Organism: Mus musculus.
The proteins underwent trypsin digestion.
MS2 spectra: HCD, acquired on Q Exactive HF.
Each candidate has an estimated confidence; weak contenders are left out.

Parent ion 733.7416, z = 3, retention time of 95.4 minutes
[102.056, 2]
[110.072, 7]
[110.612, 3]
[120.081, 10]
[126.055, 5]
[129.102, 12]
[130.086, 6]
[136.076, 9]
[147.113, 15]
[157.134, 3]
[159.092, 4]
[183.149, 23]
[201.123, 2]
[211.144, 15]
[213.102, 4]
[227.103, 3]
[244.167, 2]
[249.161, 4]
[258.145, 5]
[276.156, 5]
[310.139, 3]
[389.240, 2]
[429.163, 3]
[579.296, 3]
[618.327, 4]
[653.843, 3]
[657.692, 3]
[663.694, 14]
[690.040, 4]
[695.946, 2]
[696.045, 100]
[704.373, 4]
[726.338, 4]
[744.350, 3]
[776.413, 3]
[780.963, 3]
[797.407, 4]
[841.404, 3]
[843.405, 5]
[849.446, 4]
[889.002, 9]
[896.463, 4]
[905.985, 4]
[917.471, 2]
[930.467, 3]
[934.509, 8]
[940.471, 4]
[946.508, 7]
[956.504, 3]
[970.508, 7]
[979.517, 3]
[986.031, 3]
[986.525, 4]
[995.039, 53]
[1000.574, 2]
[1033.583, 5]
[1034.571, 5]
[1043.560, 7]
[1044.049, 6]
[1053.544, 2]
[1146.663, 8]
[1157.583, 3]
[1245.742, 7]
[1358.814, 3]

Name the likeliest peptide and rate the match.
* IPPDSETTLVLVGRANFLEK 99%

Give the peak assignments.
102.056 = E immonium; 120.081 = F immonium; 129.102 = y1-H2O; 130.086 = y1-NH3; 147.113 = y1; 183.149 = a2; 211.144 = b2; 258.145 = y2-H2O; 276.156 = y2; 310.139 = int. PPD; 389.240 = y3; 429.163 = int. PDSE; 663.694 = y18+++; 696.045 = y19+++; 704.373 = y6-NH3; 780.963 = y14++; 841.404 = b8; 889.002 = y16++; 905.985 = b17++; 917.471 = y8-NH3; 934.509 = y8; 946.508 = y17++; 986.031 = y18-H2O++; 986.525 = y18-NH3++; 995.039 = y18++; 1033.583 = y9; 1034.571 = y19-H2O++; 1043.560 = y19++; 1053.544 = b10; 1146.663 = y10; 1245.742 = y11; 1358.814 = y12